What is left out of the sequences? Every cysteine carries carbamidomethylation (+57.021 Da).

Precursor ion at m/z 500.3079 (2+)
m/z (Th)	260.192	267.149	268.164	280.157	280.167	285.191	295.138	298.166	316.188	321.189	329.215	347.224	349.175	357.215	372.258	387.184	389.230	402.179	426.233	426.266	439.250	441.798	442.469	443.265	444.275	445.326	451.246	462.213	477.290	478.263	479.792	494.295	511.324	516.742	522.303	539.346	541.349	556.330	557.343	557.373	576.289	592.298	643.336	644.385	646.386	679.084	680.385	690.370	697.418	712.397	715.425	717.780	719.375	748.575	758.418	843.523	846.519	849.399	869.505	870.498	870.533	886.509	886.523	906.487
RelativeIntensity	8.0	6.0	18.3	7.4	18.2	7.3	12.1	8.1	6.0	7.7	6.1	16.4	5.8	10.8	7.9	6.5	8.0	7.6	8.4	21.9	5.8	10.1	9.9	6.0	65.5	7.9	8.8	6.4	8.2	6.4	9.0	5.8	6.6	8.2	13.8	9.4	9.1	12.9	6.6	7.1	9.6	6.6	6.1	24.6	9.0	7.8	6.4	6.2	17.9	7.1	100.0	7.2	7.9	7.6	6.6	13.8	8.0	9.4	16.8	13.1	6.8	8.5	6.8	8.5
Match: IK(carb)ASIPSIK (weak, 60%); (carb)-IKASIPSIK (very weak, 15%); (carb)-IKASLPSIK (very weak, 15%)
Observed mass: 998.601 Da
Annotation, assuming the first:
260.19  y2
268.16  b2-NH3
285.19  b2
329.22  y3-H2O
347.22  y3
426.23  b4-NH3
426.27  y4-H2O
444.28  y4
539.35  y5-H2O
644.39  y6
697.42  y7-H2O
715.43  y7
869.51  y8-NH3
886.52  y8

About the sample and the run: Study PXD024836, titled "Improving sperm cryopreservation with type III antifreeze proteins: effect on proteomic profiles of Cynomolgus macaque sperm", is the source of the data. Enzyme used for proteolysis: trypsin. Instrument for these spectra: timsTOF Pro.